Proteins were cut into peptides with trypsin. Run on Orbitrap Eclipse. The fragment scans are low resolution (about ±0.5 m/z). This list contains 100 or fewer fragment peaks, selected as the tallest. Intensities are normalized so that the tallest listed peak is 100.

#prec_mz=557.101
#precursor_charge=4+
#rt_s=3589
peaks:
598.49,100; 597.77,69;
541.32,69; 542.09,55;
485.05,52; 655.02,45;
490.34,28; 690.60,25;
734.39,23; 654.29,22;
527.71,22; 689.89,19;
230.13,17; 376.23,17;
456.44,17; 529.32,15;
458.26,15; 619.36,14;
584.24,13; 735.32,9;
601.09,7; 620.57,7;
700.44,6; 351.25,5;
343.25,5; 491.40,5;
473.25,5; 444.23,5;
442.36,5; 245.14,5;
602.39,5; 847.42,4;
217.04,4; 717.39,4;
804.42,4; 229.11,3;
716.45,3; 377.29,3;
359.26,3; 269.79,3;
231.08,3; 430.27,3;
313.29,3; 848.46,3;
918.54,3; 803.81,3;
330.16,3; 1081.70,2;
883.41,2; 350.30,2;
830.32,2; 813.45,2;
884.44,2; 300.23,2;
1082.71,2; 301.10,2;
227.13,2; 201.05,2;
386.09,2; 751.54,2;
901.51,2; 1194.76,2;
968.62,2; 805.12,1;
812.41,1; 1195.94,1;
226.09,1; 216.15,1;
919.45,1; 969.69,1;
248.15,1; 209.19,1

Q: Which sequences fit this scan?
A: [+229.1629]-K[+229.1629]NPLGLLIALDENK[+229.1629] 0.99

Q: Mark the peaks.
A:
351.25  b2^2
359.26  y1-17
376.23  y1
377.29  y1+i
456.44  b4^2
473.25  y2-17
485.05  b5^2
490.34  y2
491.40  y2+i
541.32  b6^2
597.77  b7^2
602.39  y3-17
619.36  y3
654.29  b8^2
689.89  b9^2
716.45  y4-18
717.39  y4-17
734.39  y4
735.32  y4+i
847.42  y5
848.46  y5+i
918.54  y6
919.45  y6+i
1081.70  b6
1082.71  b6+i
1194.76  b7
1195.94  b7+i

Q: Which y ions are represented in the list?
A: y1, y2, y3, y4, y5 and y6.

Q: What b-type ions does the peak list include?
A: b2, b4, b5, b6, b7, b8 and b9.